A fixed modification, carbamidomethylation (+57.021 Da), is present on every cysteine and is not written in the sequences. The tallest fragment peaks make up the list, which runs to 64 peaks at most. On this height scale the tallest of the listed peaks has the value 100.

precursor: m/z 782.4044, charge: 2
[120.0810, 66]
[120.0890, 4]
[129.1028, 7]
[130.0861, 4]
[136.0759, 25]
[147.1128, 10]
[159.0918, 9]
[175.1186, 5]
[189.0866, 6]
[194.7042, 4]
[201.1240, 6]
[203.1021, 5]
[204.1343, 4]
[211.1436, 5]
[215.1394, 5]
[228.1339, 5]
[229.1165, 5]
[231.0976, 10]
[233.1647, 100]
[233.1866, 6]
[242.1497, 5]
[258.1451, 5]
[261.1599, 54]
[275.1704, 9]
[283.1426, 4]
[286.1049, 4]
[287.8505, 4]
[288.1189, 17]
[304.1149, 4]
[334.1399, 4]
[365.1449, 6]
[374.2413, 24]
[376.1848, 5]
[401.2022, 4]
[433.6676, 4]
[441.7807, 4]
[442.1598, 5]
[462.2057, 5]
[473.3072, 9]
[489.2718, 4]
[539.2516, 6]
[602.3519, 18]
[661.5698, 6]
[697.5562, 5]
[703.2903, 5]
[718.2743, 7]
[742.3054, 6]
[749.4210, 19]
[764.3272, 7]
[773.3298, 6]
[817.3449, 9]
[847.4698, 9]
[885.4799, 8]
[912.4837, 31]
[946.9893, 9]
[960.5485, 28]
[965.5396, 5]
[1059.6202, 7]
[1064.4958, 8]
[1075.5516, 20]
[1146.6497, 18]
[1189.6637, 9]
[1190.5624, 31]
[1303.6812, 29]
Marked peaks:
m/z 120.0810: imm(F)
m/z 129.1028: y1-H2O
m/z 130.0861: y1-NH3
m/z 136.0759: imm(Y)
m/z 147.1128: y1
m/z 201.1240: int(ID-CO)
m/z 228.1339: int(VQ)
m/z 229.1165: int(ID)
m/z 233.1647: a2
m/z 258.1451: y2-NH3
m/z 261.1599: b2
m/z 275.1704: y2
m/z 374.2413: b3
m/z 376.1848: int(FEV)
m/z 442.1598: int(DYY)
m/z 473.3072: y4
m/z 489.2718: b4
m/z 539.2516: int(YFEV)
m/z 602.3519: y5
m/z 749.4210: y6
m/z 912.4837: y7
m/z 1075.5516: y8
m/z 1190.5624: b9
Likeliest peptide: FIIDYYFEVVQK
Confidence in the match: 90%
Next best: nothing close
Mods: none; Chemical formula: C78H110N14O20; Monoisotopic mass: 1562.8021 Da; Error: -5.0 ppm; Share of listed intensity explained: 60%

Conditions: Organism of origin: Homo sapiens. Recorded for this sample: run type: fraction series; strain: MHCC97H; material: cells; health: hepatocellular carcinoma; method: Q Exactive, data-dependent LC-MS/MS; fraction: fraction 16. Fragmentation = HCD.